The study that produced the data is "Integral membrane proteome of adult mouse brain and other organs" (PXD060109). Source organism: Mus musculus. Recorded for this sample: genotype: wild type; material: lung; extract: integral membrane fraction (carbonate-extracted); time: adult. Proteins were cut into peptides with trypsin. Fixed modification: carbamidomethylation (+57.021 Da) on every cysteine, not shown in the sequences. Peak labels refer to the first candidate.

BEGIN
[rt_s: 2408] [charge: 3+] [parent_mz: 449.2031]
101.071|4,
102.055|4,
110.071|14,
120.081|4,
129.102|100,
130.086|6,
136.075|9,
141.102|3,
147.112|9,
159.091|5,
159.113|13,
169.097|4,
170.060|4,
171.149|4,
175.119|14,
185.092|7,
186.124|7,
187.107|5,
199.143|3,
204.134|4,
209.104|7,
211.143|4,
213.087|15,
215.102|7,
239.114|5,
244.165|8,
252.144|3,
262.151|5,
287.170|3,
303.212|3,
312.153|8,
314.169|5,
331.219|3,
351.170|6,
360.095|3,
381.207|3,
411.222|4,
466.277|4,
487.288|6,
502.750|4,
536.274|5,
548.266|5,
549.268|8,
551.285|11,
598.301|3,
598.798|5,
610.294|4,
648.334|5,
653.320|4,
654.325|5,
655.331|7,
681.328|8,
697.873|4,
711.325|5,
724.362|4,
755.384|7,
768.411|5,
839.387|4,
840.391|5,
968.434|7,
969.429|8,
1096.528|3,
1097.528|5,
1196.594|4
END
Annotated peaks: nothing assigned
Candidate: unassigned
Measured neutral mass: 1344.587 Da